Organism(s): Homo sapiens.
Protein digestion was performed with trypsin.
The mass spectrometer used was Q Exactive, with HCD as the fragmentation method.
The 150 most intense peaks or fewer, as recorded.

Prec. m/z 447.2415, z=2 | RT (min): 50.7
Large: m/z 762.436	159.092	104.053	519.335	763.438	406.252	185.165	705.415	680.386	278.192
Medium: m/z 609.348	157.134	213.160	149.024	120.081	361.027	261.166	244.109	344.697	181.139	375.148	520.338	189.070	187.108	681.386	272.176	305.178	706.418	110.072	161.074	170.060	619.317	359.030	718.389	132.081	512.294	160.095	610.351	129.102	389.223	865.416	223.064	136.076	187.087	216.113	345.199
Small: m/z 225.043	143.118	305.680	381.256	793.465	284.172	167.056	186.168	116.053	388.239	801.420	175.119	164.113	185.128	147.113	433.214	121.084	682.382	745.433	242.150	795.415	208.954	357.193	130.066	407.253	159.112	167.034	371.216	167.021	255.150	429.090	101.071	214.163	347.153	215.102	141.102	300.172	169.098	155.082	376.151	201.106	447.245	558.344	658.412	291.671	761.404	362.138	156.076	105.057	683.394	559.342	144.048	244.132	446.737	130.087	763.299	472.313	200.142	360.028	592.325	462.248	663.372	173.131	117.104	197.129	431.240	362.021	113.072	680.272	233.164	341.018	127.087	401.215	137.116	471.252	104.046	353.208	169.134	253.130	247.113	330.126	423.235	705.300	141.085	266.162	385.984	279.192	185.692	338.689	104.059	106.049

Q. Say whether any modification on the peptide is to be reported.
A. Yes. To report: a heavy SILAC label on R7.

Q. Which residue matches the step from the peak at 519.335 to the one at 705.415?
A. Gap of 186.080 observed, consistent with residue mass 186.079 for tryptophan (W).

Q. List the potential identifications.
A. MGWIQPR(+6) [almost certain, 99%]

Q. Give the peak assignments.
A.
101.071: immonium Q
104.053: immonium M
105.057: immonium M isotope
159.092: immonium W
160.095: immonium W isotope
161.074: a2
164.113: y1-NH3
181.139: y1
189.070: b2
216.113: GW-CO internal
242.150: IQ internal
244.109: GW internal
261.166: y2-NH3
272.176: WI-CO internal
278.192: y2
300.172: WI internal
344.697: y5-NH3^2
345.199: y5-NH3^2 isotope
347.153: a3
353.208: y5^2
357.193: GWI internal
375.148: b3
376.151: b3 isotope
388.239: y3-H2O
389.223: y3-NH3
406.252: y3
407.253: y3 isotope
447.245: precursor^2
519.335: y4
520.338: y4 isotope
705.415: y5
706.418: y5 isotope
762.436: y6
763.438: y6 isotope

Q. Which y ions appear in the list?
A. y1, y2, y3, y4, y5 and y6.